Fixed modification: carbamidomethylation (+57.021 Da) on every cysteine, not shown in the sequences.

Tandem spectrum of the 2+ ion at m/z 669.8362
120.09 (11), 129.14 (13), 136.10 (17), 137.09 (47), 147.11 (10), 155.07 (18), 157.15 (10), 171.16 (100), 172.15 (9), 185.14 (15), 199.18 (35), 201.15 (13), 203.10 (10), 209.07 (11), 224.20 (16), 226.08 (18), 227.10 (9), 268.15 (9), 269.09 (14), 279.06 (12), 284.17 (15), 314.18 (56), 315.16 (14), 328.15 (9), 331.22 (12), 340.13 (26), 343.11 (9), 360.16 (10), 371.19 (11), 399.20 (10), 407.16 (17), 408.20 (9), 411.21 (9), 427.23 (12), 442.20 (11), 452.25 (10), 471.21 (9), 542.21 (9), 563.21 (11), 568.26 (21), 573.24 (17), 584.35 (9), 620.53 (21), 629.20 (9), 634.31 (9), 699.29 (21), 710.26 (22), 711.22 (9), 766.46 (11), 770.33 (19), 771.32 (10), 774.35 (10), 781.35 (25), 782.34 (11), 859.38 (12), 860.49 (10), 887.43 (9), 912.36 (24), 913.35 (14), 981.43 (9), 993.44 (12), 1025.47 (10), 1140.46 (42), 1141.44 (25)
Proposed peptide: VVDLMAHMASK[+8.0142]E
How sure: almost certain, 99%
PTMs: a heavy SILAC label on K11
Error: +1.2 ppm
Share of listed intensity explained: 43%
Observed mass: 1337.658 Da
Order not fixed by the main ion series: K11-E12
Matched peaks: 171.16 is a2+, 314.18 is b3+, 1140.46 is y10+, 199.18 is b2+, 1141.44 is y10+ isotope, 781.35 is y7+, 912.36 is y8+, 710.26 is y6+, 573.24 is y5+, 284.17 is y2+, 913.35 is y8+ isotope, 427.23 is b4+, 442.20 is y4+, 371.19 is y3+, 766.46 is b7+, 782.34 is y7+ isotope, 399.20 is a4+, 1025.47 is y9+, 711.22 is y6+ isotope

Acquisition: The sample was prepared from Homo sapiens. Data acquired on Orbitrap Fusion. Fragments were measured at unit resolution, so match them within 0.5 m/z.